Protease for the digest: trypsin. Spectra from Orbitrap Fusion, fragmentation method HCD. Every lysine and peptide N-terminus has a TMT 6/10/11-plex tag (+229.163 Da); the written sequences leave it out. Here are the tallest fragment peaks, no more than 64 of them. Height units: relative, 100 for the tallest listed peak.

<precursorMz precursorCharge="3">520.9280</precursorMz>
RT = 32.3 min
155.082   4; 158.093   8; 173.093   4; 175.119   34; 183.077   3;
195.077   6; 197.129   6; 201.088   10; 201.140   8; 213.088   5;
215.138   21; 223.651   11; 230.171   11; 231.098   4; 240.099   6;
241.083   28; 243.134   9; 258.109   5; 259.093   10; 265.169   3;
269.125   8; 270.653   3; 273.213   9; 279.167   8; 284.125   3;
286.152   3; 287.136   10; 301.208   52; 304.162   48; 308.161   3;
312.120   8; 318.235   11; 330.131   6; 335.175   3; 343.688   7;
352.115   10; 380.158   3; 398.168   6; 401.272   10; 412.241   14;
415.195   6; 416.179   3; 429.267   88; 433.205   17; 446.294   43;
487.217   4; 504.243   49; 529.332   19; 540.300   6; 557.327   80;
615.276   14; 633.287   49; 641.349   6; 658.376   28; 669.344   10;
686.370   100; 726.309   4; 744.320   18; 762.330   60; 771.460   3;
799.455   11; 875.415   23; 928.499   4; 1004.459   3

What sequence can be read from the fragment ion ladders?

Precursor (3+) at m/z 520.9280: neutral mass 1559.762 Da.

y series (read from the C-terminus; start 19.018, water plus a proton):
y1 175.119: +156.101 = R
y2 304.162: +129.043 = E
y3 433.205: +129.043 = E
y4 504.243: +71.038 = A
y5 633.287: +129.044 = E
y6 762.330: +129.043 = E
y7 875.415: +113.085 = L/I
y8 1004.459: +129.044 = E
How far from the last y ion to MH+? 556.31 = a stretch that the mass alone does not identify

With a proton (1.007) as the starting point, the b ladder from the N-terminus reads:
b1 301.208: +300.201 = A with the terminal +229.16
b2 429.267: +128.059 = Q
b3 557.327: +128.060 = Q
b4 686.370: +129.043 = E
b5 799.455: +113.085 = L/I
b6 928.499: +129.044 = E

Peptide matched to the spectrum: AQQELEEAEER, computed mass 1559.763 Da. Caveat: nothing in these steps tells L from I.

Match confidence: secure, 99%
Annotated peaks:
ion	m/z
y1	175.119
y2	304.162
y3	433.205
y4	504.243
y5	633.287
y6	762.330
y7	875.415
y8	1004.459
b1	301.208
b2	429.267
b3	557.327
b4	686.370
b5	799.455
b6	928.499
y1-NH3	158.093
y2-H2O	286.152
y2-NH3	287.136
y3-H2O	415.195
y3-NH3	416.179
y4-NH3	487.217
y5-H2O	615.276
y6-H2O	744.320
b2-NH3	412.241
b3-NH3	540.300
b4-NH3	669.344
a1	273.213
a2	401.272
a3	529.332
a4	658.376
a5	771.460
internal-EA-CO	173.093
internal-EA-H2O	183.077
internal-EA	201.088
internal-EL-CO	215.138
internal-EE-CO	231.098
internal-QE-H2O	240.099
internal-EE-H2O	241.083
internal-EL	243.134
internal-QE	258.109
internal-EE	259.093
internal-EEA-H2O	312.120
internal-EEA	330.131
tag ion	230.171